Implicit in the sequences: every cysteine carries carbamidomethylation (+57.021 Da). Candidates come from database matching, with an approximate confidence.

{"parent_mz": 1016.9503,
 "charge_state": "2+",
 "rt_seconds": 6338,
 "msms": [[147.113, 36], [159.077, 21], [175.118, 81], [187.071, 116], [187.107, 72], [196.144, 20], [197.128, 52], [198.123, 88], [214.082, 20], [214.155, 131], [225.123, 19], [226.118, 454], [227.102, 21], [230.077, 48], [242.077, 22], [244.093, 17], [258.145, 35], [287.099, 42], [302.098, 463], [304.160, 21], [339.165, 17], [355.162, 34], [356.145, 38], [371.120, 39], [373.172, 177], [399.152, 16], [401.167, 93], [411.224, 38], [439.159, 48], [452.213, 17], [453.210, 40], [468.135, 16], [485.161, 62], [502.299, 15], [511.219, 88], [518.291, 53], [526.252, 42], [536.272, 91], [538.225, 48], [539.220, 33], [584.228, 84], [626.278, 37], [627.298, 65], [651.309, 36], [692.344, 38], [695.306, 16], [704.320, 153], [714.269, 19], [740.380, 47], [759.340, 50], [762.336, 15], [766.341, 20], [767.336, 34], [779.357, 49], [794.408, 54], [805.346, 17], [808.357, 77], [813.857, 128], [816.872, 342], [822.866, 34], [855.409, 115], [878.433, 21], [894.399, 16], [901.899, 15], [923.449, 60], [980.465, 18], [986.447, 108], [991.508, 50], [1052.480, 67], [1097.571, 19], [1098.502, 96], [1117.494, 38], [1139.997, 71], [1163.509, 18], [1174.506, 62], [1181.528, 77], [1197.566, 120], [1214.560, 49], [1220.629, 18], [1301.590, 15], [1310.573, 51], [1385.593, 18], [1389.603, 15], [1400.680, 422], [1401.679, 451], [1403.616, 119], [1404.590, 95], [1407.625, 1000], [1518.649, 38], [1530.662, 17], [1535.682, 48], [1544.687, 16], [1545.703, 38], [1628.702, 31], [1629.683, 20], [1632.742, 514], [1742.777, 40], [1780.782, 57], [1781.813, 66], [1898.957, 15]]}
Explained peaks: y1 175.118 | y2 304.160 | y4 518.291 | y6 794.408 | y7 923.449 | y8 1052.480 | y9 1181.528 | y10 1310.573 | y11 1407.625 | y11^2 704.320 | y12 1535.682 | y13 1632.742 | y13^2 816.872 | b2 187.071 | b3 302.098 | b4 401.167 | b6 626.278 | y9-18 1163.509 | y11-18 1389.603 | y11-18^2 695.306 | y12-17 1518.649 | y12-18^2 759.340 | y13-17^2 808.357 | a2 159.077 | a4 373.172 | internal VP 197.128 | internal PQ-28 198.123 | internal PQ 226.118 | internal PE 227.102 | internal QPE 355.162 | internal PEE 356.145 | internal PQPE 452.213
Leading candidate: GEDVPQPEEEEFETIER
Certainty: 99%
Molecular formula: C86H129N21O36 | Source protein: Chromodomain-helicase-DNA-binding protein 1 (CHD1, O14646) | Species: Homo sapiens | Neutral mass: 2031.886 Da

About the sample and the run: The biological source of the sample is Homo sapiens. Sample details: material: peripheral blood mononuclear cell nuclear extract; treatment: none (nuclear proteome); extract: nuclear extract, FASP digest; method: label-free, SAX fractionation; fraction: SAX pH 3. Ions fragmented via HCD.